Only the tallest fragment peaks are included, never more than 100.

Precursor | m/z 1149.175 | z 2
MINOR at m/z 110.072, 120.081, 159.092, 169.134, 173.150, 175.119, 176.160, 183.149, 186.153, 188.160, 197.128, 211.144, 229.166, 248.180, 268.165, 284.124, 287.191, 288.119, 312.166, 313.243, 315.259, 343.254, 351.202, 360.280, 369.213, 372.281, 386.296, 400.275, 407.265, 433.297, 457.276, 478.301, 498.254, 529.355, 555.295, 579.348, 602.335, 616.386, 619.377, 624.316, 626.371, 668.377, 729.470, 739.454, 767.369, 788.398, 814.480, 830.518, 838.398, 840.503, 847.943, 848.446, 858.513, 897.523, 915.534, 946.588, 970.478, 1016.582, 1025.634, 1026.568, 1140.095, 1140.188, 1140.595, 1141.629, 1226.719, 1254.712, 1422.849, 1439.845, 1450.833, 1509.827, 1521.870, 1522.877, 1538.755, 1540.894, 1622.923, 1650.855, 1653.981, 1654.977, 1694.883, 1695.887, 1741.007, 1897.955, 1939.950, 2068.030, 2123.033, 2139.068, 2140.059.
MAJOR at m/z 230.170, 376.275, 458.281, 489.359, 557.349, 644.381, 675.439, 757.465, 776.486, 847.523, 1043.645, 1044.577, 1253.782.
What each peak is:
ion	m/z
tag ion	230.170
b_2	458.281
y_1	376.275
b_8	1044.577
b_4	644.381
y_7	1043.645
y_9	1253.782
y_2	489.359
b_3	557.349
b_5	757.465
y_3	675.439
y_4	776.486
y_5	847.523
b_1	343.254
b_10	1254.712
b_7	915.534
b_6	858.513
a_8	1016.582
a_1	315.259
y_12	1540.894
a_5	729.470
b_5-H2O	739.454
b_9	1141.629
int PV-CO	169.134
a_3	529.355
int PVA	268.165
immonium W	159.092
y_11	1439.845
b_4-H2O	626.371
int PV	197.128
int PVAT	369.213
int PL-CO	183.149
int PL	211.144
y_14	1741.007
a_10	1226.719
b_6-H2O	840.503
a_4	616.386
y_12-H2O	1522.877
b_7-H2O	897.523
b_12	1450.833
int PLPV	407.265
int PLPVA	478.301
b_8-H2O	1026.568
b_13	1521.870
y_7-H2O	1025.634
b_14	1622.923
int GEP	284.124
y_13+i	1654.977
int TGE	288.119
int PVATW	555.295
y_6	946.588
a_6	830.518
int PVATWL	668.377
y_13	1653.981
int PLPVAT	579.348
a_12	1422.849
Peptide candidates:
- (tmt)-LDVSITGEPLPVATWLK(tmt) [almost certain, 99%]
Cleavages seen: 16 of 16
Source protein: Myosin-binding protein C, fast-type (MYBPC2, A0A3Q2KR66)
Location: 633-649
Protein's organism: Equus caballus
Residues whose order the peaks leave open: none

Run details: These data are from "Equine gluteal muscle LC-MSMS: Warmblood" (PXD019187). Sample species: Equus caballus. Snap-frozen gluteal muscle in RIPA buffer; FASP trypsin digest; C18 desalting; TMT10 labelling, pooled; OFFGEL fractionation into 12 fractions; EASY-nLC 1200 C18 nano-LC; Q Exactive HF-X, top 20 HCD. Recorded for this sample: strain: Warmblood; material: gluteus medius muscle; mixed groups: myofibrillar myopathy and control horses in one TMT10 set; extract: RIPA buffer protein extract, tryptic peptides. Protease used: trypsin.